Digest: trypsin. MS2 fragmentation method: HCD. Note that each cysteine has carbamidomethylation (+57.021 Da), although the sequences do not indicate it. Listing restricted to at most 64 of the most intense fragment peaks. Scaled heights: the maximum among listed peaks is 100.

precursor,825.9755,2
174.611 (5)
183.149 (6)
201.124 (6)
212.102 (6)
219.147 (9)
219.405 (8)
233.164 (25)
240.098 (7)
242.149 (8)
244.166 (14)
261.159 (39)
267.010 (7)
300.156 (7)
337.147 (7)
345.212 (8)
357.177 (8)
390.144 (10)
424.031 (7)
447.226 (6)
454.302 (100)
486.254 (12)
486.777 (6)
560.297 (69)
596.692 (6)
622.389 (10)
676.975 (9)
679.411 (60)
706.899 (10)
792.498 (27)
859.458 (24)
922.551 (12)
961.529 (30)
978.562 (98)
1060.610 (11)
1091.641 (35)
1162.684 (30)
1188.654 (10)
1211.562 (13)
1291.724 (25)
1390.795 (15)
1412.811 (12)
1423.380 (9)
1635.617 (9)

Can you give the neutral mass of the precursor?
Taking the proton mass 1.00728 off the m/z and then multiplying by 2 gives 1649.936 Da.

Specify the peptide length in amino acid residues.
Length: 16 residues.

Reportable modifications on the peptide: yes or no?
Yes. Modification entry: deamidation on Q8.

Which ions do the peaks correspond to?
| m/z | ion |
|---|---|
| 454.302 | y4 |
| 622.389 | y6 +PA |
| 679.411 | y7 +G |
| 792.498 | y8 +I |
| 978.562 | y10 +GQ[+0.9840] |
| 1091.641 | y11 +L |
| 1162.684 | y12 +A |
| 1291.724 | y13 +E |
| 1390.795 | y14 +V |
| 261.159 | b2 +LF |
| 859.458 | b8 |
| 961.529 | y10-17 |
| 233.164 | a2 |
| 242.149 | internal ALG |
| 300.156 | internal VEA |
| 357.177 | internal GQ[+0.9840]IG |
| 447.226 | internal FVEA |

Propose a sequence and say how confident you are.
* LFVEALGQ[+0.9840]IGPAPPLK - 99%

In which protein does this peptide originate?
Multifunctional protein CAD (CAD, P27708), residues 1435 to 1450.

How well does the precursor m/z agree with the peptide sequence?
The theoretical value, m/z 825.9769, yields a relative error of -1.7 ppm.

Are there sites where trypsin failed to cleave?
No.